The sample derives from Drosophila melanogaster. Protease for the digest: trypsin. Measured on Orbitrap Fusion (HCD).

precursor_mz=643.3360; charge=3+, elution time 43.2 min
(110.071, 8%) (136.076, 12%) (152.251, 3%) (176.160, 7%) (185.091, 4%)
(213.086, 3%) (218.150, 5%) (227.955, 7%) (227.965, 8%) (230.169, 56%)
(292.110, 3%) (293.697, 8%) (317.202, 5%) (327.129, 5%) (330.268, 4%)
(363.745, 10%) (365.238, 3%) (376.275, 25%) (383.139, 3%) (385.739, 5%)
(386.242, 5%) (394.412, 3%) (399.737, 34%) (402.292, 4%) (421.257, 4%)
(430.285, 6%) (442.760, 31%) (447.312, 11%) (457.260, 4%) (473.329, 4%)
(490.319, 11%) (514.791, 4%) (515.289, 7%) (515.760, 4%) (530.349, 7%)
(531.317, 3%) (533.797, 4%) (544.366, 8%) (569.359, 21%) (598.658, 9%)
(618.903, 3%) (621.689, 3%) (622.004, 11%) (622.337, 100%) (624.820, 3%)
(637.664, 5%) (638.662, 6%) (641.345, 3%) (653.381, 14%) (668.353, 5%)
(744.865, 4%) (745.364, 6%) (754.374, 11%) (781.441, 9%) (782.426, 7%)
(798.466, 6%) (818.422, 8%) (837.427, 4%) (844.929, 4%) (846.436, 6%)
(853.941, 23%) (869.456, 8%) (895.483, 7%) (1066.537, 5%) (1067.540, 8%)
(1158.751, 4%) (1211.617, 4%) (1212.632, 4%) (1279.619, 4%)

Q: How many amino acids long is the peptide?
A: 12 residues in total.

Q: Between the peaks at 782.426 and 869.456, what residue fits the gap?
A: The match is serine (S): gap 87.030, residue mass 87.032.

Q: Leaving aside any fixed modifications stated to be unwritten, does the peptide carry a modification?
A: Yes, it carries a TMT 6/10/11-plex tag on the N-terminus, oxidation on M7 and a TMT 6/10/11-plex tag on K12.

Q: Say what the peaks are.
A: 376.275 [y1], 490.319 [y2], 653.381 [y3], 782.426 [y4], 869.456 [y5], 317.202 [b1], 430.285 [b2], 293.697 [b3++], 798.466 [b5], 399.737 [b5++], 1066.537 [y7-CH4SO], 569.359 [b3-NH3], 781.441 [b5-NH3], 895.483 [b6-NH3], 1211.617 [b9-CH4SO], 402.292 [a2], 622.004 [prec-CH4SO+++], 637.664 [prec-NH3+++], 327.129 [int PDN], 136.076 [Imm-Y], 230.169 [whole tag]

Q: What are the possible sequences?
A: {"[TMT6plex]-SIRPDNM[Oxidation]SEYNK[TMT6plex]": "firm"}

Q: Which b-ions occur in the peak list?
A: b1, b2, b3 and b5.

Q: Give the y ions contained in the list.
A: y1, y2, y3, y4 and y5.

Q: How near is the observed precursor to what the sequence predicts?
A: The mass error is -0.7 ppm, as the calculated m/z is 643.3364.

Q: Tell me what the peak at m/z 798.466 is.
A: m/z 798.466 is assigned as b5, that is, the first 5 residues (SIRPD), charge 1+.